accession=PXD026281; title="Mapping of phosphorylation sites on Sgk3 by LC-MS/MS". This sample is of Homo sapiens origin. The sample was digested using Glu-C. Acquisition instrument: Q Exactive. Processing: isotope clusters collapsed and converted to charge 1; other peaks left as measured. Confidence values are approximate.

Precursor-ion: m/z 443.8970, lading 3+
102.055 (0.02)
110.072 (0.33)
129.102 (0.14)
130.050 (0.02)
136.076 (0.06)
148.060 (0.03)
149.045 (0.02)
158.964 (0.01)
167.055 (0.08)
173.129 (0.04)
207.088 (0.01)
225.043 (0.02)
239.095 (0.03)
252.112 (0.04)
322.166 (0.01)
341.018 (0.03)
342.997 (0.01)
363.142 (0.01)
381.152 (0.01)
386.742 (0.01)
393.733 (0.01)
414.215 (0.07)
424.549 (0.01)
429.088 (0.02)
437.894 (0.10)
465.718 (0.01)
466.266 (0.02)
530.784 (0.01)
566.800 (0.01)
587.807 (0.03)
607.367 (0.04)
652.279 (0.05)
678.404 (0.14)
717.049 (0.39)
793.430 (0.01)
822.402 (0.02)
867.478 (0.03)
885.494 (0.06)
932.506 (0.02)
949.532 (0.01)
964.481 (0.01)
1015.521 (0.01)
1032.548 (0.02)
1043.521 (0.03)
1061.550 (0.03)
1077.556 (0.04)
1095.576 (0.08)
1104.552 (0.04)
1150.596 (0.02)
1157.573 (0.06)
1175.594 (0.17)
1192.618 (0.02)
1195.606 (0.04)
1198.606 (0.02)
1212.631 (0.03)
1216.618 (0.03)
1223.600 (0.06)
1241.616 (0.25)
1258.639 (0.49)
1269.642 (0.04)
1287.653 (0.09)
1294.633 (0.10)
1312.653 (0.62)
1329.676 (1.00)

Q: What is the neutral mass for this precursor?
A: By the relation M = (m/z − 1.00728) × 3, M is 1328.669 Da.

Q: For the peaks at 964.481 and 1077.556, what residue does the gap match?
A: The match is leucine or isoleucine (L/I): gap 113.075, residue mass 113.084.

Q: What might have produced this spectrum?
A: HNERDRRIYA (99%)

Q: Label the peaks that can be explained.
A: 102.055: E immonium; 110.072: H immonium; 136.076: Y immonium; 252.112: b2; 363.142: b3-H2O; 381.152: b3; 437.894: parent-H2O^3; 466.266: y7-H2O^2; 587.807: y9-H2O^2; 652.279: b5; 678.404: y5; 793.430: y6; 932.506: y7-NH3; 949.532: y7; 964.481: b7; 1061.550: y8-NH3; 1077.556: b8; 1175.594: y9-NH3; 1192.618: y9; 1223.600: b9-NH3; 1329.676: parent

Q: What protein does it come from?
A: Peptidyl-prolyl cis-trans isomerase FKBP5 (FKBP5, Q13451), residues 401 to 410.

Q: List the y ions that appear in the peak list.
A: y5, y6, y7 and y9.

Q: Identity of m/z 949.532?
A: The peak at m/z 949.532 belongs to y7, i.e. the last 7 residues (RDRRIYA), charge 1+.

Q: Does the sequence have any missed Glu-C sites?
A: Cleavage did not occur after E3; the total is 1.